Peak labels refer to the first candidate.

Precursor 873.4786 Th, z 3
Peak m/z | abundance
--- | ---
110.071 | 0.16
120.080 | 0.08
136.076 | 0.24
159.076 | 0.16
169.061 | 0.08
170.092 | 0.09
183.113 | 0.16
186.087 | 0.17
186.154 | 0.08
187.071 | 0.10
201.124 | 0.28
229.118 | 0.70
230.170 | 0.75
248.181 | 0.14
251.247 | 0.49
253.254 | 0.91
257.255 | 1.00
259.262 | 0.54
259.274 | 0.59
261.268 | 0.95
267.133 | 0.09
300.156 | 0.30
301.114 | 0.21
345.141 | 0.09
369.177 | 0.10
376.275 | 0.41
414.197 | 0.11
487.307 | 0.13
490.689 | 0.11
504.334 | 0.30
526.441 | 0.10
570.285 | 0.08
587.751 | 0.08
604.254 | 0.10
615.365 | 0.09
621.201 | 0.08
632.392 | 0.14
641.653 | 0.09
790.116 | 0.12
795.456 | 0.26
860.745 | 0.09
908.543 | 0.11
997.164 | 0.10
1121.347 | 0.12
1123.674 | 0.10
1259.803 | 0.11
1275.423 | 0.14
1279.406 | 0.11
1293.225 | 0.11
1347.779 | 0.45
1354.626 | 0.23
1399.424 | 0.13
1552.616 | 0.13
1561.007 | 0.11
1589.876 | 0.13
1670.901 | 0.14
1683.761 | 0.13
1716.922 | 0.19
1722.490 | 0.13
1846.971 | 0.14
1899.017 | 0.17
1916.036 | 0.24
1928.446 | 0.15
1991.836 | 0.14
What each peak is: 376.275 is y(1)+ | 504.334 is y(2)+ | 632.392 is y(3)+ | 795.456 is y(4)+ | 908.543 is y(5)+ | 1347.779 is y(9)+ | 229.118 is b(2)+ | 300.156 is b(3)+ | 414.197 is b(4)+ | 487.307 is y(2)-NH3+ | 615.365 is y(3)-NH3+ | 201.124 is a(2)+ | 301.114 is internal-DAN | 345.141 is internal-GGTE | 136.076 is imm. Y | 230.170 is whole tag
Top candidate: LDANMGGTEILRPLTQIYQQK(+229.16)
Certainty: 90%
Chemical formula: C112[13C]4H193N30[15N]O35S; Monoisotopic mass: 2617.4101 Da

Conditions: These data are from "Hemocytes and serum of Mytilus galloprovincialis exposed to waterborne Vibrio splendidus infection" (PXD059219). In terms of species, the sample is from Mytilus galloprovincialis. Recorded for this sample: run type: fraction series; material: hemocytes; tmt mix: 5 control and 5 Vibrio splendidus infected pools; fraction: high pH fraction 6. Proteins were subjected to digestion with trypsin. Acquisition instrument: LTQ Orbitrap Elite.